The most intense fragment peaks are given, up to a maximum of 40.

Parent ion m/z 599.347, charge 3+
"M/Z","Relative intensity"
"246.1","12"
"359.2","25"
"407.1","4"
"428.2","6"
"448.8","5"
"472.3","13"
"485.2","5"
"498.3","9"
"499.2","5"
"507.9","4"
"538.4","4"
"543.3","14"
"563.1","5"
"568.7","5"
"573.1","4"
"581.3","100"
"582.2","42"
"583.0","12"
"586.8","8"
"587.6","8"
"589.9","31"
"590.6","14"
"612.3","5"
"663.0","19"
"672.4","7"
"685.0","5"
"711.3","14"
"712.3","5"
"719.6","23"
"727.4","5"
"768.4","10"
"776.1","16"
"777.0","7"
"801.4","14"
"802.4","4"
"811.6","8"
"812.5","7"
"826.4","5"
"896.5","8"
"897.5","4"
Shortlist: {"TAAALALVGGAVEEALIAR": 0.99}
PTMs: none | Calculated mass: 1795.0203 Da | Bond coverage: 11 of 18 | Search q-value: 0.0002 | Source protein: Nuclear pore complex protein Nup85 (CHLRE_08g383650v5, A0A2K3DI91) | Position in protein: 609-627 | Order not fixed by the main ion series: T1-L5, A6-L7, G9-A11
Interpreted peaks:
y2 246.1
y3 359.2
b5 428.2
b11²⁺ 448.8
y4 472.3
b12²⁺ 498.3
y5 543.3
b7 612.3
b15²⁺ 663.0
y6 672.4
y14²⁺ 685.0
b8 711.3
b8 13C 712.3
b16²⁺ 719.6
b17²⁺ 776.1
y7 801.4
b18²⁺ 811.6
b11 896.5
b11 13C 897.5

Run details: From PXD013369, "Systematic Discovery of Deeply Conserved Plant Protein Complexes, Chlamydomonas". Material from Chlamydomonas reinhardtii was analysed. The sample: run type: fraction series; strain: UTEX 2337 (cell wall-less); material: whole cells; extract: nuclear extract (CelLytic PN kit); method: size exclusion fractionation (BioSep-SEC-s4000), Orbitrap Fusion; fraction: 14. The protein sample was treated with trypsin for digestion. MS2 resolution: low (0.5 m/z tolerance).